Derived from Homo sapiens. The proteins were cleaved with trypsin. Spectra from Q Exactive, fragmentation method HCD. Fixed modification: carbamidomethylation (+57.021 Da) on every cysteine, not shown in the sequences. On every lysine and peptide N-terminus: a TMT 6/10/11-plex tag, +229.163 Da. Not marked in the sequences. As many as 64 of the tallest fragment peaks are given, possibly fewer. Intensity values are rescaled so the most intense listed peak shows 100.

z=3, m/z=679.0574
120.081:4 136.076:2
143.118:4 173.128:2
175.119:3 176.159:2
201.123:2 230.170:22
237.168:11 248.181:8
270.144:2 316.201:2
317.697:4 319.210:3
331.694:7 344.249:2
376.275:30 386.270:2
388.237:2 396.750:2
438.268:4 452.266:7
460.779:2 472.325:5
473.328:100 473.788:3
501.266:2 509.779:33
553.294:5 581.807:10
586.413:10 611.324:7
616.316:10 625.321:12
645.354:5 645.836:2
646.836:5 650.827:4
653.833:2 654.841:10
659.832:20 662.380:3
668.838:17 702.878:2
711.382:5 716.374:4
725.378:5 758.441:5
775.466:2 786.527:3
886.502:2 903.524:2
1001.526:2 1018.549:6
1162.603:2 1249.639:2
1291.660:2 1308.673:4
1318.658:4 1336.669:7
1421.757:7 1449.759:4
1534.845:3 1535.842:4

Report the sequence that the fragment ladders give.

The uncharged mass of the precursor at m/z 679.0574 (3+) is 2034.150 Da.

y series, reading in from the C-terminus, initial value water plus a proton (19.018):
y1 376.275: +357.257 = K(+229.16)
y2 473.328: +97.053 = P
y3 586.413: +113.085 = L/I
y5 786.527: +200.114 = possibly L/I + S, or T + V
Difference between MH+ and the last y ion: 1248.63 = a gap (residues unknown)

The b ladder begins at 1.007 (a proton) and is read from the N-terminus:
b1 386.270: +385.263 = R with the terminal +229.16
b3 662.380: +276.110 = possibly E + F
b4 775.466: +113.086 = L/I
b5 903.524: +128.058 = Q
b6 1018.549: +115.025 = D
b8 1162.603: +144.054 = possibly G + S
b9 1249.639: +87.036 = S
b10 1336.669: +87.030 = S
b11 1449.759: +113.090 = L/I
Whole peptide (MH+, less water) minus the last b ion: 567.39 = a gap (residues unknown)

Combined: R<276.110>LQD<144.054>SSLLPK. These steps give only the mass of each gap. Leu and Ile weigh the same, so both are written L.

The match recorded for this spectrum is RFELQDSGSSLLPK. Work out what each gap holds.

FE accounts for the 276.110 gap (calc. 276.111).
SG accounts for the 144.054 gap (calc. 144.053).
The peptide's calculated mass is 2034.152 Da.

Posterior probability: 0.99
Peaks accounted for:
| m/z | ion |
|---|---|
| 473.328 | y2 |
| 509.779 | b6(2+) |
| 376.275 | y1 |
| 230.170 | intact tag |
| 659.832 | b10-18(2+) |
| 668.838 | b10(2+) |
| 625.321 | b9(2+) |
| 237.168 | y2(2+) |
| 616.316 | b9-18(2+) |
| 586.413 | y3 |
| 581.807 | b8(2+) |
| 331.694 | b3(2+) |
| 452.266 | b5(2+) |
| 1336.669 | b10 |
| 1421.757 | a11 |
| 1018.549 | b6 |
| 725.378 | b11(2+) |
| 758.441 | b4-17 |
| 553.294 | b7(2+) |
| 645.354 | b3-17 |
| 716.374 | b11-18(2+) |
| 1318.658 | b10-18 |
| 1449.759 | b11 |
| 1308.673 | a10 |
| 120.081 | imm F |
| 662.380 | b3 |
| 786.527 | y5 |
| 775.466 | b4 |
| 1001.526 | b6-17 |
| 173.128 | int(SL-28) |
| 903.524 | b5 |
| 501.266 | b6-17(2+) |
| 1249.639 | b9 |
| 201.123 | int(SL) |
| 886.502 | b5-17 |
| 388.237 | b4(2+) |
| 1162.603 | b8 |
| 386.270 | b1 |